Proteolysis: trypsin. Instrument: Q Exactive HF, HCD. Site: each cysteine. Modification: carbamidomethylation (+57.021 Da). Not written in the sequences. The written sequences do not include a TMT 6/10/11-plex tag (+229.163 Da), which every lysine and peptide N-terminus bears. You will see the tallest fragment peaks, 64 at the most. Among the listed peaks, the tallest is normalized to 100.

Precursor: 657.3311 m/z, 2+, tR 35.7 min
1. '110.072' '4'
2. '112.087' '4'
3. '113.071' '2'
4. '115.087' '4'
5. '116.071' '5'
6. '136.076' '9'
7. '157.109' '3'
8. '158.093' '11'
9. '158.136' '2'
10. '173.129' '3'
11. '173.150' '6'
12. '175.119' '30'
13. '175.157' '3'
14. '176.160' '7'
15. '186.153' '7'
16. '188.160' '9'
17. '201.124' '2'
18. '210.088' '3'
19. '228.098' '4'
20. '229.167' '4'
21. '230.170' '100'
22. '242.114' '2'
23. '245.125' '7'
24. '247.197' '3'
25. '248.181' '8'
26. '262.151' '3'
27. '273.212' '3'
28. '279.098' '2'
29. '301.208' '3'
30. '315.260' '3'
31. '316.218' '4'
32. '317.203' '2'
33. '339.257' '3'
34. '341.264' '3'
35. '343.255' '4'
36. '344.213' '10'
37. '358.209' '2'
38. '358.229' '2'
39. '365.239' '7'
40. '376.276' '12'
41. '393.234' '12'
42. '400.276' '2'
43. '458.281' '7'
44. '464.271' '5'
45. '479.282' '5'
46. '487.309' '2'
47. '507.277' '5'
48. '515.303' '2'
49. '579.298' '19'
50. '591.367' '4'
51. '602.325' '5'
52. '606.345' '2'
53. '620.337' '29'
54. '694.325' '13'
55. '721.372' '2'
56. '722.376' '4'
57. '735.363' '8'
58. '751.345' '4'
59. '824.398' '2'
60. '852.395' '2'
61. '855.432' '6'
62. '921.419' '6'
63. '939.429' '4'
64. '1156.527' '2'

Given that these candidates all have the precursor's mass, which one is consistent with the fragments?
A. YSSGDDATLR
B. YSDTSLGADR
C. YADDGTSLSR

The answer is C, YADDGTSLSR.

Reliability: 99%
Annotation: 112.087 R-NH3 immonium; 136.076 Y immonium; 157.109 y1-H2O+; 158.093 y1-NH3+; 175.119 y1+; 230.170 cleaved tag; 245.125 y2-NH3+; 262.151 y2+; 358.209 y3-NH3+; 365.239 a1+; 393.234 b1+; 464.271 b2+; 579.298 b3+; 602.325 y6-H2O+; 620.337 y6+; 694.325 b4+; 735.363 y7+; 751.345 b5+; 824.398 a6+; 852.395 b6+; 921.419 y9+; 939.429 b7+